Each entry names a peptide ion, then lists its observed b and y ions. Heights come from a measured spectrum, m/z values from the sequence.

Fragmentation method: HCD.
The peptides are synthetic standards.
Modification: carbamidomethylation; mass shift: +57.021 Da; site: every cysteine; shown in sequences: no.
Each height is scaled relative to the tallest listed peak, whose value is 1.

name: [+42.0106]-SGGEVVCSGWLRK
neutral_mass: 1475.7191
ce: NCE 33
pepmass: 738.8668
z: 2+
n m/z I ion
1 147.113 0.05 y1
2 187.071 0.20 b2
3 244.093 0.89 b3
4 303.214 0.09 y2
5 373.135 0.99 b4
6 416.298 0.08 y3
7 453.734 0.11 y7²⁺
8 472.204 0.40 b5
9 503.269 0.16 y8²⁺
10 552.803 0.12 y9²⁺
11 571.272 0.11 b6
12 602.377 0.04 y4
13 617.324 0.02 y10²⁺
14 645.835 0.04 y11²⁺
15 659.399 0.17 y5
16 674.346 0.14 y12²⁺
17 746.431 0.34 y6
18 906.461 1.00 y7
19 1005.530 0.81 y8
20 1104.598 0.28 y9
21 1233.641 0.05 y10
22 1290.662 0.01 y11
23 1330.621 0.02 b12
24 1347.684 0.02 y12

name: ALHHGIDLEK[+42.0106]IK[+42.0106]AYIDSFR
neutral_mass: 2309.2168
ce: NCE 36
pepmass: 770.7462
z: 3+
n m/z I ion
1 175.119 0.29 y1
2 322.187 0.25 y2
3 372.693 0.08 b7²⁺
4 409.219 0.71 y3
5 459.246 0.18 b4
6 493.756 0.02 b9²⁺
7 516.268 0.15 b5
8 524.246 0.30 y4
9 578.809 0.23 b10²⁺
10 629.352 0.21 b6
11 637.330 0.27 y5
12 744.379 0.31 b7
13 800.394 0.66 y6
14 857.463 0.21 b8
15 871.431 1.00 y7
16 986.505 0.40 b9
17 1041.536 0.76 y8
18 1154.620 0.23 y9
19 1156.611 0.32 b10
20 1269.695 0.12 b11

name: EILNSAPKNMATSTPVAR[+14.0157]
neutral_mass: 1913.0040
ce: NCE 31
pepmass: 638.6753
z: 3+
n m/z I ion
1 189.135 0.28 y1
2 228.650 0.19 y4²⁺
3 243.134 0.48 b2
4 279.174 0.04 y5²⁺
5 356.218 0.03 b3
6 456.293 1.00 y4
7 557.341 0.24 y5
8 595.322 0.05 y11²⁺
9 643.848 0.57 y12²⁺
10 644.373 0.68 y6
11 679.366 0.12 y13²⁺
12 722.882 0.16 y14²⁺
13 745.420 0.77 y7
14 779.904 0.42 y15²⁺
15 816.457 0.28 y8
16 827.927 0.05 b16²⁺
17 836.446 0.54 y16²⁺
18 947.498 0.14 y9
19 1061.541 0.19 y10
20 1286.688 0.05 y12

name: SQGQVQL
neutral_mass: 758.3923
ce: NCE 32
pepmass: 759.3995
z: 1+
n m/z I ion
1 216.098 1.00 b2
2 260.160 0.31 y2
3 273.119 0.30 b3
4 359.229 0.18 y3
5 401.178 0.96 b4
6 487.287 0.04 y4
7 500.246 0.67 b5
8 544.309 0.04 y5
9 628.305 0.10 b6

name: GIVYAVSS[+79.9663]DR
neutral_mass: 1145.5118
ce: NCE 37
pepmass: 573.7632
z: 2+
n m/z I ion
1 171.113 1.00 b2
2 175.119 0.75 y1
3 270.181 0.58 b3
4 290.146 0.27 y2
5 433.245 0.09 b4
6 544.176 0.05 y4
7 643.245 0.16 y5
8 714.282 0.32 y6
9 877.345 0.12 y7

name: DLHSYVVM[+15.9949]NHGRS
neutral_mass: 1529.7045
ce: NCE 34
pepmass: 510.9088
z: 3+
n m/z I ion
1 228.619 0.11 y4²⁺
2 229.118 0.15 b2
3 262.151 0.03 y2
4 319.172 0.11 y3
5 366.177 1.00 b3
6 408.693 0.36 y7²⁺
7 453.209 0.30 b4
8 458.227 0.59 y8²⁺
9 481.226 0.05 b8²⁺
10 539.759 0.25 y9²⁺
11 570.274 0.18 y5
12 583.275 0.97 y10²⁺
13 651.804 0.31 y11²⁺
14 708.346 0.05 y12²⁺
15 816.378 0.46 y7
16 915.447 0.30 y8

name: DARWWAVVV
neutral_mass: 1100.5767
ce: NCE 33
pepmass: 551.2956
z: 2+
n m/z I ion
1 118.086 0.11 y1
2 217.155 0.30 y2
3 316.223 0.01 y3
4 343.172 0.05 b3
5 358.169 0.03 b5²⁺
6 393.688 0.07 b6²⁺
7 443.222 0.01 b7²⁺
8 529.252 0.03 b4
9 715.331 0.11 b5
10 786.368 0.82 b6
11 885.437 1.00 b7
12 984.505 0.14 b8

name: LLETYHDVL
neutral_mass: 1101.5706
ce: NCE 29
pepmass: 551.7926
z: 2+
n m/z I ion
1 132.102 0.33 y1
2 227.175 0.76 b2
3 231.170 0.02 y2
4 356.218 0.07 b3
5 374.187 0.19 y6²⁺
6 436.711 0.07 b7²⁺
7 483.256 0.26 y4
8 486.245 0.04 b8²⁺
9 495.251 0.05 y8²⁺
10 747.367 0.26 y6
11 872.415 0.16 b7
12 876.410 1.00 y7
13 971.483 0.14 b8
14 989.494 0.34 y8

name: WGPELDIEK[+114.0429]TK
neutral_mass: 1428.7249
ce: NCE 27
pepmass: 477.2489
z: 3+
n m/z I ion
1 147.113 0.07 y1
2 244.108 0.05 b2
3 248.160 0.18 y2
4 310.174 0.02 y4²⁺
5 341.161 0.02 b3
6 366.716 0.15 y5²⁺
7 424.230 0.01 y6²⁺
8 470.203 0.20 b4
9 490.298 0.61 y3
10 583.287 0.16 b5
11 593.819 0.20 y9²⁺
12 619.341 1.00 y4
13 622.330 0.12 y10²⁺
14 698.314 0.65 b6
15 732.425 0.27 y5
16 811.398 0.09 b7
17 847.452 0.16 y6
18 940.441 0.02 b8
19 960.536 0.06 y7
20 1089.579 0.03 y8